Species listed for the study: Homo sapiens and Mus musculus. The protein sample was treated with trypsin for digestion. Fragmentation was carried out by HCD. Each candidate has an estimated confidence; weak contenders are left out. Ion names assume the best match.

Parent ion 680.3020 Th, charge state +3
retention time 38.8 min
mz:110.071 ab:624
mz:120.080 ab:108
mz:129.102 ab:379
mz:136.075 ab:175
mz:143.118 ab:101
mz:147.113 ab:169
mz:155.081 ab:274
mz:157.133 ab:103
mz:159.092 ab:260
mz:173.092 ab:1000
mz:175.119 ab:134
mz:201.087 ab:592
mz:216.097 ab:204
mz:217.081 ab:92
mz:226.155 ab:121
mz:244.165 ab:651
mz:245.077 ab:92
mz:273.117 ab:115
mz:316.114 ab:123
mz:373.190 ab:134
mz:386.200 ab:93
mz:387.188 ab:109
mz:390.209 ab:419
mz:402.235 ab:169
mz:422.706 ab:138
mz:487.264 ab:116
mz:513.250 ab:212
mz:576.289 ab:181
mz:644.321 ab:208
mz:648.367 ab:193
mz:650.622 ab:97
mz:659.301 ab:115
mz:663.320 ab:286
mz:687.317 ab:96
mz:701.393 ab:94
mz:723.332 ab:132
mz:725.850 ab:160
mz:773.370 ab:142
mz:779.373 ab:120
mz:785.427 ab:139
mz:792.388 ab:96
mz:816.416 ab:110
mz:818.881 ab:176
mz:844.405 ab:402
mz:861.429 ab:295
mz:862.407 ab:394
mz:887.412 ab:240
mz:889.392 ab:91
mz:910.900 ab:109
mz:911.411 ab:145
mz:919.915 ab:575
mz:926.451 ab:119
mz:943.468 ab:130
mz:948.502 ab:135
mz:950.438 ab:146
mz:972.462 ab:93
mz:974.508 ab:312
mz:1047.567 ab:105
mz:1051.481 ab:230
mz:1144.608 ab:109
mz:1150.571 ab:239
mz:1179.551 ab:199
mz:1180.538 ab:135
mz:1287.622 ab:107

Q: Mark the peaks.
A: a2 = 173.092 | y2 = 244.165 | Imm-H = 110.071 | b2 = 201.087 | y16(2+) = 919.915 | y15(2+) = 862.407 | y1-H2O = 129.102 | y10 = 1150.571 | y11(2+) = 644.321 | y6 = 648.367 | y14(2+) = 818.881 | Imm-Y = 136.075 | y4 = 402.235 | y1 = 147.113 | y12(2+) = 725.850 | y16-NH3(2+) = 911.411 | y7 = 785.427 | y8 = 948.502 | b3 = 316.114 | y2-H2O = 226.155 | y16-H2O(2+) = 910.900 | Imm-F = 120.080 | y11 = 1287.622 | y9 = 1047.567 | int(ED) = 245.077 | int(ED-CO) = 217.081

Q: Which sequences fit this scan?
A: AEDSGEYHCVYHFVSAPK (firm)

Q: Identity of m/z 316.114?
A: The m/z 316.114 peak is b3, meaning the first 3 residues (AED), charge 1+.

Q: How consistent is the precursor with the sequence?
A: A theoretical m/z of 680.3036 puts the error at -2.4 ppm.

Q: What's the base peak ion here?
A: The peak at m/z 173.092 is the ion a2, which here means the first 2 residues (AE), charge 1+, minus CO.